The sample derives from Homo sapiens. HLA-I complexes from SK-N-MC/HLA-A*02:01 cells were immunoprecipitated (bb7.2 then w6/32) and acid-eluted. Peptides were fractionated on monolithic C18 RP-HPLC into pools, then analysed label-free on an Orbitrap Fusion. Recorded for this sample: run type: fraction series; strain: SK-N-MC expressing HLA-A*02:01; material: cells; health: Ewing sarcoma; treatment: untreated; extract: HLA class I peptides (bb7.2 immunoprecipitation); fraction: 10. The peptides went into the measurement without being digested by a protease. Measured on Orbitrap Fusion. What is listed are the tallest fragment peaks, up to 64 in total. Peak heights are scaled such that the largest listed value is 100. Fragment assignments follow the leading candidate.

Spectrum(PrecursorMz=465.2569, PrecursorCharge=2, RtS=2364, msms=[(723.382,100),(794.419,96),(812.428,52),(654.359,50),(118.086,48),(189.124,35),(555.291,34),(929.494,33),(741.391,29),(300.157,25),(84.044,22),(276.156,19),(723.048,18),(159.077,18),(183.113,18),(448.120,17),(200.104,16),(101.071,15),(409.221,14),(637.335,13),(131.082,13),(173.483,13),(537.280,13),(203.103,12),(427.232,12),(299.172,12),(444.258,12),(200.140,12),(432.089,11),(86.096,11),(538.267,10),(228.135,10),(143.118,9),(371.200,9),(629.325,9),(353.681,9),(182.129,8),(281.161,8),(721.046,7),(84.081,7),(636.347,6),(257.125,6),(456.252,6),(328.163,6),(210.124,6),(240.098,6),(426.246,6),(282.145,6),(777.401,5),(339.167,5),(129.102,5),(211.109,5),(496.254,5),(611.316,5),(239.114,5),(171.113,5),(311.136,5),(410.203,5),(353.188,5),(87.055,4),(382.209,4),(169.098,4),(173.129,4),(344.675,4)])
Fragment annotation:
84.044  imm(Q-NH3)
101.071  a1
118.086  y1
131.082  int SA-CO
159.077  int SA
171.113  y2-H2O
189.124  y2
200.104  int AQ
200.140  a2
210.124  b2-H2O
211.109  b2-NH3
228.135  b2
257.125  int QQ
276.156  y3
281.161  b3-H2O
282.145  b3-NH3
299.172  b3
328.163  int AQQ
409.221  b4-H2O
410.203  b4-NH3
427.232  b4
456.252  parent-H2O(2+)
537.280  b5-H2O
538.267  b5-NH3
555.291  b5
636.347  b6-H2O
637.335  b6-NH3
654.359  b6
723.382  b7-H2O
741.391  b7
794.419  b8-H2O
812.428  b8
Sequence: QVAQQVSAV
Certainty: confident
Calculated mass: 928.4978 Da
Precursor mass error: +1.6 ppm
Cleavages seen: 7 of 8
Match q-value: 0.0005
Protein: Endoribonuclease Dicer (DICER1, Q9UPY3)
Measured neutral mass: 928.499 Da